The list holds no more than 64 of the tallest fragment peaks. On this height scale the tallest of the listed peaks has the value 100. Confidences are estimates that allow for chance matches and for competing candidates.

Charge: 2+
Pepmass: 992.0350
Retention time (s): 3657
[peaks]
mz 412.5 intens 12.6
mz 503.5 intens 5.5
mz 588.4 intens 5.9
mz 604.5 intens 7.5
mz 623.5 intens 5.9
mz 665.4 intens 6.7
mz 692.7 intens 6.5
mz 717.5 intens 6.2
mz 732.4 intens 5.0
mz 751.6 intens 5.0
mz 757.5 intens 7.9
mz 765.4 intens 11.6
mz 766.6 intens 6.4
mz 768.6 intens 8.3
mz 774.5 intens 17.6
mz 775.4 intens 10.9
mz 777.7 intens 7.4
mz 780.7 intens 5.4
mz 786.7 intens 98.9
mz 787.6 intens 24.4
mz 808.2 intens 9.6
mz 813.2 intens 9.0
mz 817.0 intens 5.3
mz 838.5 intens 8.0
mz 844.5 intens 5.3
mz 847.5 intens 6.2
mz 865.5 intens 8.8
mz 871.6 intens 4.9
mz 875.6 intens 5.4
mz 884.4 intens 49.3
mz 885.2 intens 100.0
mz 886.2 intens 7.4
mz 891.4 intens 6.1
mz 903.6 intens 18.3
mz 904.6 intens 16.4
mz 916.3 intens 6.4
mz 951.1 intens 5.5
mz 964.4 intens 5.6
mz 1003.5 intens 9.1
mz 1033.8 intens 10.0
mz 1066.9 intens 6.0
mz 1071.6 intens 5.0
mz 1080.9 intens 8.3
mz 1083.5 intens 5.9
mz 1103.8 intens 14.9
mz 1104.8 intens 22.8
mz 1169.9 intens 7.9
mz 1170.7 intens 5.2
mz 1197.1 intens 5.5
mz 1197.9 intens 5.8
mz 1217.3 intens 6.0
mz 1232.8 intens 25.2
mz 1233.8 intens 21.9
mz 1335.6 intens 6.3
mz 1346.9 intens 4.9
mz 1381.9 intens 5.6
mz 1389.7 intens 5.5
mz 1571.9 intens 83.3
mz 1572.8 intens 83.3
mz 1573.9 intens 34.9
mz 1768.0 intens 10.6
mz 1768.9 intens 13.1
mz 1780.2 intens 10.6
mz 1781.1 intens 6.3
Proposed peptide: SQPVPEIETVEGLTTVVGK, probability 0.99
Modifications: none; Molecular formula: C87H147N21O31; Mass error: -0.9 ppm; Cleavages seen: 9 of 18; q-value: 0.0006; Protein match: Protein disulfide isomerase (TCDM_05990, V5BHP7); Neutral mass: 1982.055 Da; Order taken from the database: S1-Q2, P3-V4, P5-I7, T9-V10, T15-K19
Matched peaks: 412.5 (b4), 503.5 (y5), 604.5 (y6), 717.5 (y7), 751.6 (b7), 757.5 (y8-NH3), 774.5 (y8), 775.4 (y8 M+1), 786.7 (y15²⁺), 875.6 (y17-H2O²⁺), 884.4 (y17²⁺), 903.6 (y9), 964.4 (b9-NH3), 1103.8 (y11), 1232.8 (y12), 1233.8 (y12 M+1), 1571.9 (y15), 1572.8 (y15 M+1), 1768.0 (y17), 1768.9 (y17 M+1)

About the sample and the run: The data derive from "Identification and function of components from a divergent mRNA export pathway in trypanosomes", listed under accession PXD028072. Organism of origin: Trypanosoma cruzi Dm28c. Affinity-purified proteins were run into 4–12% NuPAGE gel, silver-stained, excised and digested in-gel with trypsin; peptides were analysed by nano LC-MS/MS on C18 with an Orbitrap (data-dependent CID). The peptides result from digestion with trypsin. The mass spectrometer used for acquisition was LTQ Orbitrap XL ETD. Fragments were measured at unit resolution, so match them within 0.5 m/z.